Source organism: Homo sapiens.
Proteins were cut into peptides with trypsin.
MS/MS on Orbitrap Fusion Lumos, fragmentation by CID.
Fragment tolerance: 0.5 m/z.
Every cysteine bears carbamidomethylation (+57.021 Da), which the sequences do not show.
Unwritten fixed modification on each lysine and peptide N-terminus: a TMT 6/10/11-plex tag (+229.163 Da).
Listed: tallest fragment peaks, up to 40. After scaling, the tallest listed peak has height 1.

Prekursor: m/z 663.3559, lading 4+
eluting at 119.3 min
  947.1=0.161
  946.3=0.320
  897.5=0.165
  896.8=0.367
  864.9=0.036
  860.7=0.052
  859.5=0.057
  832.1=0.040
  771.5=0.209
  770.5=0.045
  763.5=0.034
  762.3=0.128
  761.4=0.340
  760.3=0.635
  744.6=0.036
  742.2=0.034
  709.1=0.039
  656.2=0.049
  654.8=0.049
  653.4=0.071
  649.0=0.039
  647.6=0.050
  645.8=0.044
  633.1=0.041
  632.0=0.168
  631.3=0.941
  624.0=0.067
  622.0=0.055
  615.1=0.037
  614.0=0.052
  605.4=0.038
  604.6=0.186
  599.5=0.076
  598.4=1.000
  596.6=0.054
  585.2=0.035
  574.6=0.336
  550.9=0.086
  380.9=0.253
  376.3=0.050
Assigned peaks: y6^2+ (380.9), y10^2+ (574.6), y11^2+ (631.3), y6 (760.3), y6 iso1 (761.4), y7 (859.5), b13^2+ (896.8), b14^2+ (946.3)
Proposed peptides:
#1 GDTSMLKPTLM[Oxidation]AAVPEIMDR (prob. 0.60)
#2 GDTSM[Oxidation]LKPTLMAAVPEIMDR (prob. 0.30)
Protein match: Fatty acid CoA ligase Acsl3 (ACSL3, O95573); Taxon: Homo sapiens; Observed mass: 2649.394 Da